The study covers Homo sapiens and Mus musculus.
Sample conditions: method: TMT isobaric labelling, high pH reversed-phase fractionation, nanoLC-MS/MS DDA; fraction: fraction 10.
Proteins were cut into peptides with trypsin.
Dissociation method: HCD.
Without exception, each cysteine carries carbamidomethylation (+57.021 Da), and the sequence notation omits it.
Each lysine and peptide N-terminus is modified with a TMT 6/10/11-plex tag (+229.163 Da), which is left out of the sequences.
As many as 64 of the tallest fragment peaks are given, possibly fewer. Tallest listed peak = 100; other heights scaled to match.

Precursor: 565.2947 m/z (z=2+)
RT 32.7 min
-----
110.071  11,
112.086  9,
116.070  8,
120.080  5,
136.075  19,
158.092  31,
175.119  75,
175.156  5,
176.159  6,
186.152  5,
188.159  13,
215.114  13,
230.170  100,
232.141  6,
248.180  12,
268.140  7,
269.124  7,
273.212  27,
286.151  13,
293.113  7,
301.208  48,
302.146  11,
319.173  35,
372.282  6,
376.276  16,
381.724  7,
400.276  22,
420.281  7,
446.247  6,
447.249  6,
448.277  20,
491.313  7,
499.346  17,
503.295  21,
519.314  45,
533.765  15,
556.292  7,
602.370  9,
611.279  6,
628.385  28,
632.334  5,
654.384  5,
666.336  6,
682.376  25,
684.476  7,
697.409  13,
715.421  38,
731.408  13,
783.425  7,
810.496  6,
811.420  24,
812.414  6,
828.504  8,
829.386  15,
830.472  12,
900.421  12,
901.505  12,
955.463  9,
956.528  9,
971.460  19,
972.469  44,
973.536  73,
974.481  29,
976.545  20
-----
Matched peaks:
ion	m/z
y1 +R	175.119
y2 +G	232.141
y3 +S	319.173
y5 +YE	611.279
y7 +FA	829.386
b1 +A	301.208
b2 +F	448.277
b3 +A	519.314
b4 +Y	682.376
b5 +E	811.420
y1-NH3	158.092
y2-NH3	215.114
y3-NH3	302.146
a1	273.212
a2	420.281
a3	491.313
a4	654.384
a5	783.425
prec-H2O²⁺	556.292
immonium R-NH3	112.086
immonium F	120.080
immonium Y	136.075
tag ion	230.170
Suggested sequence: AFAYESGR
Chance of being right: 99%
Elemental formula: C48[13C]4H77N12[15N]O15 | Theoretical neutral mass: 1128.5767 Da | Precursor mass error: -1.6 ppm | Share of listed intensity explained: 48% | Bonds covered: 7 of 7 | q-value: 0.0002 | Observed mass: 1128.575 Da | Order not fixed by the main ion series: none